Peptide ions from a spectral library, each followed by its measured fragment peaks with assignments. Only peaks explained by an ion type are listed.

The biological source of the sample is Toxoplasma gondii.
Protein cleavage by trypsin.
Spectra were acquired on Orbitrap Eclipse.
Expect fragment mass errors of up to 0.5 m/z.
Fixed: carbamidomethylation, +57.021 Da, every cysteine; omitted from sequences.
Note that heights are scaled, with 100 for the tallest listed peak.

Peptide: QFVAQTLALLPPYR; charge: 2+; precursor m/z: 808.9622
175.10	24	y1
258.13	23	b2-H2O
276.09	20	b2
375.20	27	b3
429.19	19	b4-NH3
532.35	100	y4
645.40	32	y5
758.50	28	y6
800.25	52	p-H2O++
829.73	34	y7
830.56	21	y7 isotope
942.72	17	y8
1043.65	38	y9
1171.74	24	y10
1242.89	34	y11
1243.86	30	y11 isotope
Confidence in the match: very strong, 99%

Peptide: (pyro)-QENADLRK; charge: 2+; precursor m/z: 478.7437
84.03	68	a1
129.13	30	y1-H2O
147.10	23	y1
213.09	20	a2
241.04	35	b2
301.91	25	y5++
303.23	21	y2
338.19	12	b3-NH3
355.13	82	b3
356.05	20	b3 isotope
358.91	37	y6++
398.20	16	a4 or y3-H2O
416.37	100	y3
417.32	24	y3 isotope
426.21	18	b4
470.11	41	p-H2O++
513.32	21	y4-H2O
531.38	89	y4
532.36	31	y4 isotope
602.39	55	y5
603.44	19	y5 isotope
699.45	14	y6-NH3
716.50	24	y6
Confidence in the match: very strong, 99%

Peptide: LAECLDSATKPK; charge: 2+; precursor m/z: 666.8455
147.11	21	y1
157.18	74	a2
185.19	100	b2
226.20	14	y2-H2O
244.16	96	y2
314.17	29	b3
372.33	28	y3
473.40	22	y4
474.28	21	b4
510.44	48	y9++
544.39	19	y5
575.04	59	y10++
587.41	13	b5
610.58	66	y11++
631.47	56	y6
632.45	24	y6 isotope
658.10	20	p-H2O++
746.49	92	y7
747.49	52	y7 isotope
859.61	69	y8
1019.64	54	y9
1020.60	44	y9 isotope
1148.68	35	y10
1149.65	30	y10 isotope
Confidence in the match: very strong, 99%

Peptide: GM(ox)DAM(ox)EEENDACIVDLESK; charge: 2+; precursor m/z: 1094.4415
129.03	13	y1-H2O
205.08	13	b2
234.11	37	y2
320.10	29	b3
345.28	32	y3-H2O
363.08	37	y3
391.23	23	b4
476.33	46	y4
520.23	13	b5-H2O
538.25	16	b5
591.35	100	y5
592.32	25	y5 isotope
667.32	14	b6
690.40	77	y6
691.41	17	y6 isotope
778.30	13	b7-H2O
796.35	11	b7
803.56	37	y7
804.53	14	y7 isotope
925.59	13	b8
963.64	34	y8
964.53	21	y8 isotope
1034.65	43	y9
1035.66	19	y9 isotope
1149.70	24	y10
1263.71	54	y11
1264.77	14	y11 isotope
1392.77	39	y12
1393.86	17	y12 isotope
1521.93	26	y13
1522.83	16	y13 isotope
1632.87	18	y14-H2O
1650.89	20	y14
1651.88	14	y14 isotope
Confidence in the match: very strong, 99%

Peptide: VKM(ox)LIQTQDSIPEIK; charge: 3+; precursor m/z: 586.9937
129.12	35	y1-H2O
147.15	26	y1
260.24	29	y2
486.33	100	y4
487.36	29	y4 isotope
599.50	23	y5
601.37	27	b5
686.29	30	y6 or b12++
741.61	21	b13-H2O++
801.53	52	y7
802.51	30	y7 isotope
Confidence in the match: very strong, 99%